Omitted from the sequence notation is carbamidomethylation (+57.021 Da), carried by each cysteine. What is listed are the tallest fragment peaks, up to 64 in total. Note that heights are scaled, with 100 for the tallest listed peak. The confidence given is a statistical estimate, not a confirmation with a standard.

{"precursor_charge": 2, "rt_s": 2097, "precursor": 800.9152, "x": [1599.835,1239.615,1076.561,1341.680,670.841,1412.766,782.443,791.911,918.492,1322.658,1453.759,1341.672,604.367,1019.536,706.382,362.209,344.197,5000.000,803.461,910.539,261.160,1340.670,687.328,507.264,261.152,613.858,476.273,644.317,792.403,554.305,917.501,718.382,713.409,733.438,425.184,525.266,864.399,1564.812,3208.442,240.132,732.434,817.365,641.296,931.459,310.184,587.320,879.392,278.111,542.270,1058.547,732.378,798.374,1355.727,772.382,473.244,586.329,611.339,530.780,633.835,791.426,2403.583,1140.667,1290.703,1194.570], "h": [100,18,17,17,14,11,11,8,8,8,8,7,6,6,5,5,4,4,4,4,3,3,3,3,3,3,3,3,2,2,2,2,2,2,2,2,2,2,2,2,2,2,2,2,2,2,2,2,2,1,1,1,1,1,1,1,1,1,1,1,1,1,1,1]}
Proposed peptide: FLTYGTDAQKDTIK
Match probability: 0.99
Other candidates: none
Modifications: none
Molecular formula: C72H113N17O24
Matched intensity: 37%
Bond coverage: 10 of 13
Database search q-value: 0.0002
Measured neutral mass: 1599.816 Da
Peak annotations: 476.27 -> y(4) | 604.37 -> y(5) | 732.43 -> y(6) | 803.46 -> y(7) | 918.49 -> y(8) | 1019.54 -> y(9) | 1076.56 -> y(10) | 1239.62 -> y(11) | 1340.67 -> y(12) | 670.84 -> y(12)++ | 1453.76 -> y(13) | 261.16 -> b(2) | 362.21 -> b(3) | 525.27 -> b(4) | 798.37 -> b(7) | 1058.55 -> y(10)-H2O | 1322.66 -> y(12)-H2O | 718.38 -> y(13)-H2O++ | 344.20 -> b(3)-H2O | 507.26 -> b(4)-H2O | 791.91 -> precursor-H2O++ | 792.40 -> precursor-NH3++

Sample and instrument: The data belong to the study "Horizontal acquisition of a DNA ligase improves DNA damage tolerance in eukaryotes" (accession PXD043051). The sample was prepared from Adineta vaga. The sample: material: whole animal soluble protein extract. Digestion was done with trypsin. The data come from timsTOF Pro.